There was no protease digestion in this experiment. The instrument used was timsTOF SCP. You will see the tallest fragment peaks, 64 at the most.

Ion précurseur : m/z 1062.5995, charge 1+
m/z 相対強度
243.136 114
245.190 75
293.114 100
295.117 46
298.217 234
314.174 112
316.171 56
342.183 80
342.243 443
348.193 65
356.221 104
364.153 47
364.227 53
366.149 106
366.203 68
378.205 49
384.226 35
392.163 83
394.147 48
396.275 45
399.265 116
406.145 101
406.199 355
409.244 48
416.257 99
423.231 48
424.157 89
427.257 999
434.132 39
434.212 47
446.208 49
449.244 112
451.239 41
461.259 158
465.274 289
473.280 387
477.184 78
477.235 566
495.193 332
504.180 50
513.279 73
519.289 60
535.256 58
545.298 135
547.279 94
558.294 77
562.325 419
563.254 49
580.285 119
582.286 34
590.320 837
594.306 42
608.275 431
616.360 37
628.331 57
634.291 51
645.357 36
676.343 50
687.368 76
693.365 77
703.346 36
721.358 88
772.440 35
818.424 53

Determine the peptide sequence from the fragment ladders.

The precursor sits at m/z 1062.5995 with charge 1+, so the neutral mass is 1061.592 Da.

y-ion ladder, read starting at the C-terminus, from H2O plus a proton (19.018):
y2 245.190: +226.172 = perhaps L/I + L/I
y3 342.243: +97.053 = P
y4 473.280: +131.037 = M
Difference between MH+ and the last y ion: 589.32 = a stretch that the mass alone does not identify

The b series is read from the N-terminus and starts from a proton (1.007):
b 298.217: +297.210 = a stretch that the mass alone does not identify
b 427.257: +129.040 = E
b 590.320: +163.063 = Y
b 721.358: +131.038 = M
b 818.424: +97.066 = P
From the last b ion up to MH+ less water: 226.16 = perhaps L/I + L/I

Result: [297.210]EYMP[226.172], incomplete where a mass is shown.

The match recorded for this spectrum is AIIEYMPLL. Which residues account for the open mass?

- AII: calculated 297.205, observed 297.210
- LL: calculated 226.168, observed 226.172
Peptide mass: 1061.583 Da (calculated).

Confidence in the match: 99%
Assignments:
- y2, 245.190
- b3, 298.217
- int(MPL), 342.183
- y3, 342.243
- int(IIE), 356.221
- int(YMP), 392.163
- a4, 399.265
- int(EYM-H2O), 406.145
- int(IEY), 406.199
- b4-H2O, 409.244
- int(EYM), 424.157
- b4, 427.257
- y4, 473.280
- int(IIEY), 519.289
- a5, 562.325
- b5, 590.320
- a6, 693.365
- b6-H2O, 703.346
- b6, 721.358
- b7, 818.424